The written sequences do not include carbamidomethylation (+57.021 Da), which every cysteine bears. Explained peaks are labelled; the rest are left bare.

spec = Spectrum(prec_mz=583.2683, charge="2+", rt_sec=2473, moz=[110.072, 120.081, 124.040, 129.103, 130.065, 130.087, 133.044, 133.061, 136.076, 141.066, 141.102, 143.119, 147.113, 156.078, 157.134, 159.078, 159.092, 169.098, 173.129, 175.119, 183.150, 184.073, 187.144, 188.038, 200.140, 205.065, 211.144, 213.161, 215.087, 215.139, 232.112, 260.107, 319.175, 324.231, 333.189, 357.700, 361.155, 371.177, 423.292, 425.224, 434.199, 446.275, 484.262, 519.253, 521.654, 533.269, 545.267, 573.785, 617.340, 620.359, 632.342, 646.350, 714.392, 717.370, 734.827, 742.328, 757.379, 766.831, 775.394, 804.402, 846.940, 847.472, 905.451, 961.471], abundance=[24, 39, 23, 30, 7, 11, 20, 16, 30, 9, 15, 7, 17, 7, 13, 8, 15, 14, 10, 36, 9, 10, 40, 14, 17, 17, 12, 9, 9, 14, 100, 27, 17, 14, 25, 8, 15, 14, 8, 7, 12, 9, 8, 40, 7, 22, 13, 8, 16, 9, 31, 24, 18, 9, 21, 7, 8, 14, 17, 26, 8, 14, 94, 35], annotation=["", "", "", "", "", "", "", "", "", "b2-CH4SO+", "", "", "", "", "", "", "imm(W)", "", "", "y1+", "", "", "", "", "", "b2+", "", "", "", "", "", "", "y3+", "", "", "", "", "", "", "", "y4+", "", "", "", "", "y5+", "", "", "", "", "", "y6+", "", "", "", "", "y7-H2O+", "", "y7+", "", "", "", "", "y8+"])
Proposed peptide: GM[Oxidation]WELVDSGR
How sure: 0.99
Could also be: none in contention
Modifications: oxidation on M2 | Molecular formula: C49H76N14O17S | Precursor error: -1.1 ppm | Share of listed intensity explained: 18% | Bond coverage: 7 of 9 | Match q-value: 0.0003 | From protein: Phospholipase B1, membrane-associated isoform X1 (plb1, A0AC58HRP9) | Location: 553-562 | Neutral mass: 1164.522 Da | Order not fixed by the main ion series: G1-M2, S8-G9

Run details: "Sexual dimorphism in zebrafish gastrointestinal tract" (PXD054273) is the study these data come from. Taxonomy: Danio rerio. Sample conditions: material: gastrointestinal tract. Digestion: trypsin. These are HCD spectra acquired on Q Exactive HF.